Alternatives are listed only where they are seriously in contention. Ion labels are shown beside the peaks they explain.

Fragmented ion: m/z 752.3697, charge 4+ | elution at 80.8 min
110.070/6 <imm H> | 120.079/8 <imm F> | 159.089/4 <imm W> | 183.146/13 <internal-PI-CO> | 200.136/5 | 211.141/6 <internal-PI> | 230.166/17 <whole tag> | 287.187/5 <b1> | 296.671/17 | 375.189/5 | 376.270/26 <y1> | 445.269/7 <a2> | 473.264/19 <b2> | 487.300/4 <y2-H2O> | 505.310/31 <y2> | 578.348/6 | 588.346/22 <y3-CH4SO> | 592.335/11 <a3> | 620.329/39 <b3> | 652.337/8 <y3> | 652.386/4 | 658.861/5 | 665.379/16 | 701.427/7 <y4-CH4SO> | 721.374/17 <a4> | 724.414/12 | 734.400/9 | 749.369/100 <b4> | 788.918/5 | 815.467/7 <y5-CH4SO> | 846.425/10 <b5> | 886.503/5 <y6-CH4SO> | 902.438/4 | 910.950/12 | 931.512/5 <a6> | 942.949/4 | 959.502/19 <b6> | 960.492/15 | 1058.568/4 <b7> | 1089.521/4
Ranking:
- [TMT6plex]-GWFEPIVEDM[Oxidation]HRQWANLM[Oxidation]EK[TMT6plex], 0.90
Calculated monoisotopic mass: 3005.4934 Da
Precursor mass error: -14.5 ppm
Intensity explained: 76%
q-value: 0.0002
Protein: Apolipoprotein E (Apoe, P08226)
Location: 273-292
Order not shown by the fragments: E8-L17

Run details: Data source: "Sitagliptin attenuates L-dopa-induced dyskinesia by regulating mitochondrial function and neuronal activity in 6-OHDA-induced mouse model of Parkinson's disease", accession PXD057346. The sample comes from Mus musculus. Recorded for this sample: run type: fraction series; material: striatum; mixed conditions: vehicle + L-dopa and sitagliptin + L-dopa; fraction: fraction 07. The protease here was trypsin. Instrument and fragmentation method: Orbitrap Exploris 240, HCD.